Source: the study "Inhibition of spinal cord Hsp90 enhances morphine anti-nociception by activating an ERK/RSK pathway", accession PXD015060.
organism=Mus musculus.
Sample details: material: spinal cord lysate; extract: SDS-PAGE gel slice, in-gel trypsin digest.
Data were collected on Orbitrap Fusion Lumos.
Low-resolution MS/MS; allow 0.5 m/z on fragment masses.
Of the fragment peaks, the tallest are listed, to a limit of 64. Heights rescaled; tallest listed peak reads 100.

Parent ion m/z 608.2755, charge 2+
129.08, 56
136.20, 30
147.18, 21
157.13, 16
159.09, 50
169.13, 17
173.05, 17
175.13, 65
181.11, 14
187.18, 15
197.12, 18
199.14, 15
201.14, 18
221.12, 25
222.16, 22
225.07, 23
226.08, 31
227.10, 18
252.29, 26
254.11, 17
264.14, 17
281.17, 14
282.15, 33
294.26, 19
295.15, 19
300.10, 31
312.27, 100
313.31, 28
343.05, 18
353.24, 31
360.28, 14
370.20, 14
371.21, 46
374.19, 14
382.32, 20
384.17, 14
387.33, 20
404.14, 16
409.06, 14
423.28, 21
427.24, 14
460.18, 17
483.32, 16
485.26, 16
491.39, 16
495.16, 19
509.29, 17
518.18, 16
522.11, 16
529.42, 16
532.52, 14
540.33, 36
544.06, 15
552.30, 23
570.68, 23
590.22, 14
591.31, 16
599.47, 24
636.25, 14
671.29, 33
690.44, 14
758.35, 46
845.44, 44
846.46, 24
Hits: {"(-17.03)-QSTASSMLDHR": 0.99}
Formula: C48H78N16O19S; Theoretical neutral mass: 1214.5350 Da; Bond coverage: 9 of 10; Protein: Amyloid-beta A4 precursor protein-binding family A member 2 (Apba2, P98084); Protein positions: 7-17; Organism: Mus musculus; Observed mass: 1214.536 Da
Fragment ions: [(312.27, "y2"), (175.13, "y1"), (758.35, "y6"), (371.21, "b4"), (845.44, "y7"), (540.33, "y4"), (282.15, "b3-H2O"), (671.29, "y5"), (353.24, "b4-H2O"), (300.10, "b3"), (846.46, "y7 M+1"), (599.47, "precursor-H2O++"), (423.28, "y7++"), (509.29, "y9++"), (157.13, "y1-H2O"), (199.14, "b2"), (427.24, "y3"), (181.11, "b2-H2O")]